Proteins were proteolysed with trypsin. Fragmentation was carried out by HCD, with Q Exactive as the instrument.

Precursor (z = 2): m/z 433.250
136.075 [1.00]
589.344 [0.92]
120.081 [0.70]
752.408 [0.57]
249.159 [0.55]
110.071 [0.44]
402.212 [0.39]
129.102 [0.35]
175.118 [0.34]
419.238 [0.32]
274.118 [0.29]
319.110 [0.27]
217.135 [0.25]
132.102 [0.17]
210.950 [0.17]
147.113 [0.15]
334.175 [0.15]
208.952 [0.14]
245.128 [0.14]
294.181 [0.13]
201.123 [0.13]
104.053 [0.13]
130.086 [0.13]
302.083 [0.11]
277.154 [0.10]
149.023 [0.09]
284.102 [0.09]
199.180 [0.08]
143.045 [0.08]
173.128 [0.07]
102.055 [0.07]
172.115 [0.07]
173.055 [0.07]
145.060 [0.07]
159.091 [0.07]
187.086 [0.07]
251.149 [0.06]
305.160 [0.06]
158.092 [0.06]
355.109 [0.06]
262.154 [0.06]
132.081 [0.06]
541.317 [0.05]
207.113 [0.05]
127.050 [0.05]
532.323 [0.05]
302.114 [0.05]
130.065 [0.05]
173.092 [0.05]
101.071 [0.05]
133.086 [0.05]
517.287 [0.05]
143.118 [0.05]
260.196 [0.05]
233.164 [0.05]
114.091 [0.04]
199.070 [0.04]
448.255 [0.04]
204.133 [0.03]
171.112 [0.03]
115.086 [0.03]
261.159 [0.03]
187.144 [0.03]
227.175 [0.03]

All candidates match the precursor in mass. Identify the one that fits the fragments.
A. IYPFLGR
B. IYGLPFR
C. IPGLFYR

The peptide is IYGLPFR (B).

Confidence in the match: high
Assignments: 120.08: immonium F; 136.08: immonium Y; 143.12: internal-GL-CO; 158.09: y1-NH3+; 171.11: internal-GL; 175.12: y1+; 217.14: internal-PF-CO; 245.13: internal-PF; 249.16: a2+; 277.15: b2+; 305.16: y2-NH3+; 334.18: b3+; 402.21: y3-NH3+; 419.24: y3+; 532.32: y4+; 589.34: y5+; 752.41: y6+